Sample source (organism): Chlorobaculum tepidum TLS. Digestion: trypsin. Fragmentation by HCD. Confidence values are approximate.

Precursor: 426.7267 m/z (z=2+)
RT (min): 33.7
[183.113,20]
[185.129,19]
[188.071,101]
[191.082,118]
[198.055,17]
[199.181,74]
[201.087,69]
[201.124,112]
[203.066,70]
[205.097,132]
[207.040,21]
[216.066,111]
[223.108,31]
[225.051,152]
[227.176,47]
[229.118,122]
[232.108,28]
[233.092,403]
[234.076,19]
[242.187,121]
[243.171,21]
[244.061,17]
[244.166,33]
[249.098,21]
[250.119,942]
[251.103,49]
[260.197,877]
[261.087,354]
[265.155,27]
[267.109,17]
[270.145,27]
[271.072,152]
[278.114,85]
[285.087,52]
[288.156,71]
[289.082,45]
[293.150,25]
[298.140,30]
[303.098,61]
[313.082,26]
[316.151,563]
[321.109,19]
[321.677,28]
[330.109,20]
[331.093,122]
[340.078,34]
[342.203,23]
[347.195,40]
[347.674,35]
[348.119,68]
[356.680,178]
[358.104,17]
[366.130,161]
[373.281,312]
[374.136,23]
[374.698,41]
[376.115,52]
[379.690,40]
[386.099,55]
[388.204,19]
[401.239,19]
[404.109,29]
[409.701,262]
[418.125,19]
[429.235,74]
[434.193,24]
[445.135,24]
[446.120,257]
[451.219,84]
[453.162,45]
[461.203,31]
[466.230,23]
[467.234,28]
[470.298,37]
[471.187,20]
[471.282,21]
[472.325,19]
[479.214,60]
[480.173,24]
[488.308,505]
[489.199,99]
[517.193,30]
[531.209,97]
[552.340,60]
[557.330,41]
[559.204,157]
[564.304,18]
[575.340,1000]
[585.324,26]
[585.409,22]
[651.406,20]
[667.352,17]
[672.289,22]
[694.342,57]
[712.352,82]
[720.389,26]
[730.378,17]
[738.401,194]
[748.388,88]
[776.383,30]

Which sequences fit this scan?
NYSDILK
Estimated probability: 99%

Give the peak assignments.
260.197  y2+
373.281  y3+
488.308  y4+
575.340  y5+
738.401  y6+
278.114  b2+
480.173  b4+
242.187  y2-H2O+
243.171  y2-NH3+
470.298  y4-H2O+
471.282  y4-NH3+
557.330  y5-H2O+
720.389  y6-H2O+
261.087  b2-NH3+
348.119  b3-NH3+
250.119  a2+
199.181  internal-IL-CO
201.124  internal-DI-CO
203.066  internal-SD
223.108  internal-YS-CO
227.176  internal-IL
229.118  internal-DI
233.092  internal-YS-H2O
251.103  internal-YS
298.140  internal-SDI-H2O
316.151  internal-SDI
342.203  internal-DIL
366.130  internal-YSD
429.235  internal-SDIL
479.214  internal-YSDI

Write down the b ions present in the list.
b2 and b4.

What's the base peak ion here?
m/z 575.340 = y5+; the last 5 residues (SDILK), charge 1+.

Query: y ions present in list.
y2, y3, y4, y5 and y6.